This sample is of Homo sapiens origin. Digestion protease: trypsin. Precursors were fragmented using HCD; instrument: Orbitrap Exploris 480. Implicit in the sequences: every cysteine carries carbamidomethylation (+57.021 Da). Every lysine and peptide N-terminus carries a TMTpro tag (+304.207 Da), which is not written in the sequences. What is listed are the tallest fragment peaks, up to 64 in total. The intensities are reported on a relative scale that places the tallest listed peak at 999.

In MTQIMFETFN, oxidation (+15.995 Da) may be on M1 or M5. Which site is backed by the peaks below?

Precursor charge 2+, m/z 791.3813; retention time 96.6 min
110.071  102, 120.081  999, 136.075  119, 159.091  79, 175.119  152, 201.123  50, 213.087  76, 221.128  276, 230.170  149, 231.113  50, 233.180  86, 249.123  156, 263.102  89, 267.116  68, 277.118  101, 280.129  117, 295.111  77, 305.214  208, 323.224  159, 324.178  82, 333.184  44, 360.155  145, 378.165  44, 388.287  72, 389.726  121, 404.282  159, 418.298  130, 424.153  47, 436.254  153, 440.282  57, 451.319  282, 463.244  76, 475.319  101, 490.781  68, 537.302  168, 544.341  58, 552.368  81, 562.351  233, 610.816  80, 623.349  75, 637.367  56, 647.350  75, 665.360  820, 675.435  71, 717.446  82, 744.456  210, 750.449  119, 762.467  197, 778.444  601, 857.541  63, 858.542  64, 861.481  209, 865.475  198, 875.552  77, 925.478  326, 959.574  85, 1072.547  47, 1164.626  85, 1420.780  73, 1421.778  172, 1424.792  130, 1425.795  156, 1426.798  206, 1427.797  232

M5 fits b2 at 537.302, b3 at 665.360 and b4 at 778.444; the alternative, M1, fails to. The modification lies on M5, hence MTQIM(ox)FETFN.

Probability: 99%
Peak labels:
120.081 → imm. F
263.102 → y2-NH3
280.129 → y2
305.214 → tag ion
360.155 → int FET-H2O
378.165 → int FET
424.153 → int M(ox)FE
436.254 → b1
537.302 → b2
637.367 → a3
647.350 → b3-H2O
665.360 → b3
750.449 → a4
778.444 → b4
861.481 → b5-CH4SO
925.478 → b5
1072.547 → b6